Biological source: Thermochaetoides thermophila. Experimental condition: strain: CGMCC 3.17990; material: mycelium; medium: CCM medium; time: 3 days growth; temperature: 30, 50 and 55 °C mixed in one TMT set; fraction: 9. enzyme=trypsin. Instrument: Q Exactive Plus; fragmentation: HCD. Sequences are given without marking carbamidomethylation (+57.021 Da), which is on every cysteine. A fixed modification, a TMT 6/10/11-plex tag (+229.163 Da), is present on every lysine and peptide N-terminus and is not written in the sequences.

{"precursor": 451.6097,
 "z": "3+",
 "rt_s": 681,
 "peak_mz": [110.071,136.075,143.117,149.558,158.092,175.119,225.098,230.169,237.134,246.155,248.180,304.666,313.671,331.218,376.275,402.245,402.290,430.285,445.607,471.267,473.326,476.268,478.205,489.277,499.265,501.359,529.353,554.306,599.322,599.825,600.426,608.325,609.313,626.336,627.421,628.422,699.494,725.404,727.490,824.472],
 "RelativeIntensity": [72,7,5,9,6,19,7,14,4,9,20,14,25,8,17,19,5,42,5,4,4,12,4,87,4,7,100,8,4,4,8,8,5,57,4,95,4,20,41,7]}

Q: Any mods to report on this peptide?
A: No, nothing to report.

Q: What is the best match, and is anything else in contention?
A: TVVVVHSAGVR [0.99]

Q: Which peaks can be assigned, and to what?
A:
110.071 imm. H
158.092 y1-17
175.119 y1
225.098 int(HS)
230.169 whole tag
237.134 int(VH)
304.666 y6-18^2+
313.671 y6^2+
331.218 b1
402.245 y4
402.290 a2
430.285 b2
445.607 p-18^3+
471.267 y5-18
489.277 y5
501.359 a3
529.353 b3
600.426 a4
608.325 y6-18
609.313 y6-17
626.336 y6
628.422 b4
699.494 a5
725.404 y7
727.490 b5
824.472 y8

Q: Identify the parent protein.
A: Beta-glucosidase cel3A (CTHT_0046670, G0S9P9, Chaetomium thermophilum), residues 565 to 575.

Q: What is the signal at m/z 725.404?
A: The ion y7 accounts for m/z 725.404: the last 7 residues (VHSAGVR), charge 1+.

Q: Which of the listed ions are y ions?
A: y1, y4, y5, y6, y7 and y8.

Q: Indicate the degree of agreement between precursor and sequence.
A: Computed m/z 451.6119, giving -4.9 ppm error.